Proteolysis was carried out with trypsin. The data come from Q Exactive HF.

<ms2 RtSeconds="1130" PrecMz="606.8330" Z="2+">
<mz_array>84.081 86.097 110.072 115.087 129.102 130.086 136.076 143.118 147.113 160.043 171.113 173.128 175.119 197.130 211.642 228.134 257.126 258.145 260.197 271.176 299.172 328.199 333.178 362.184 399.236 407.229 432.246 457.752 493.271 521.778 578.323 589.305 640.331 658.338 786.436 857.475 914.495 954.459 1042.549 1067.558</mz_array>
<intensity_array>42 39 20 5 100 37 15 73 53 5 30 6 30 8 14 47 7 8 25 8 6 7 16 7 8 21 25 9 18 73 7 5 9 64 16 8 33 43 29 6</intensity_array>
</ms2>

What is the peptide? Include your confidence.
GLGAGAKPEVGEK
Confidence: 0.99

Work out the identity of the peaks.
mz,ion
84.081,immonium K-NH3
86.097,immonium L/I
129.102,y1-H2O
130.086,y1-NH3
143.118,a2
147.113,y1
171.113,b2
228.134,b3
257.126,int(GAGA)
258.145,y2-H2O
271.176,a4
299.172,b4
328.199,int(AGAK)
333.178,y3
432.246,y4
457.752,y9^2+
493.271,y10^2+
521.778,y11^2+
578.323,y12^2+
640.331,y6-H2O
658.338,y6
786.436,y7
857.475,y8
914.495,y9
1042.549,y11

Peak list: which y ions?
y1, y3, y4, y6, y7, y8, y9, y10, y11 and y12.

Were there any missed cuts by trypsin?
No.

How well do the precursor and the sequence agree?
The theoretical m/z is 606.8328, which gives an error of +0.4 ppm.

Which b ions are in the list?
b2, b3 and b4.